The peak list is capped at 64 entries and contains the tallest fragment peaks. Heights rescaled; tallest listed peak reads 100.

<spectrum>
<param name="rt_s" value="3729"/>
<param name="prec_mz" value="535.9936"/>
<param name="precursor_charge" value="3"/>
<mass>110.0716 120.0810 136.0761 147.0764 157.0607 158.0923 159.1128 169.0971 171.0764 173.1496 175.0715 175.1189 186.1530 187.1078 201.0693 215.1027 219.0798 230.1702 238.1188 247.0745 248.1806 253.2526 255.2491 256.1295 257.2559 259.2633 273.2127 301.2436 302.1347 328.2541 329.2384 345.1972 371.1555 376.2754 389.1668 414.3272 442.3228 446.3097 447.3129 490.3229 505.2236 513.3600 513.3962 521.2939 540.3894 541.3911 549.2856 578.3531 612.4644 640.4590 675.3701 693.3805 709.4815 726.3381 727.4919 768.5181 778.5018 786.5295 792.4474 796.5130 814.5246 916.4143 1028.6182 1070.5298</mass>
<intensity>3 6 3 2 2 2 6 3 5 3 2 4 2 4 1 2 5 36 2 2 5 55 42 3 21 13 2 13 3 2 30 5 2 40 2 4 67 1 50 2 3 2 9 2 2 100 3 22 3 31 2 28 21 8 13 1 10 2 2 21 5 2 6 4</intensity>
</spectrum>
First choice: (tmt)-VLVVSSVDMAK(tmt) (prob. 99%)
Modified residues: a TMT 6/10/11-plex tag on the N-terminus and a TMT 6/10/11-plex tag on K11; Calculated monoisotopic mass: 1604.9577 Da; Backbone bonds with an ion: 10 of 10; Taxon: Pisum sativum; Neutral mass: 1604.959 Da
Explained peaks: {"376.2754": "y1", "447.3129": "y2", "578.3531": "y3", "693.3805": "y4", "792.4474": "y5", "329.2384": "b1", "442.3228": "b2", "541.3911": "b3", "640.4590": "b4", "727.4919": "b5", "814.5246": "b6", "1028.6182": "b8", "675.3701": "y4-18", "709.4815": "b5-18", "796.5130": "b6-18", "301.2436": "a1", "414.3272": "a2", "513.3962": "a3", "612.4644": "a4", "786.5295": "a6", "147.0764": "int SS-28", "157.0607": "int SS-18", "159.1128": "int VS-28", "169.0971": "int VS-18", "175.0715": "int SS", "187.1078": "int VS", "215.1027": "int VD", "219.0798": "int DM-28", "247.0745": "int DM", "302.1347": "int SVD", "389.1668": "int SSVD", "230.1702": "intact tag"}

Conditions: Derived from Lathyrus oleraceus subsp. oleraceus. Protein digestion was performed with trypsin. The peptides were measured on Q Exactive.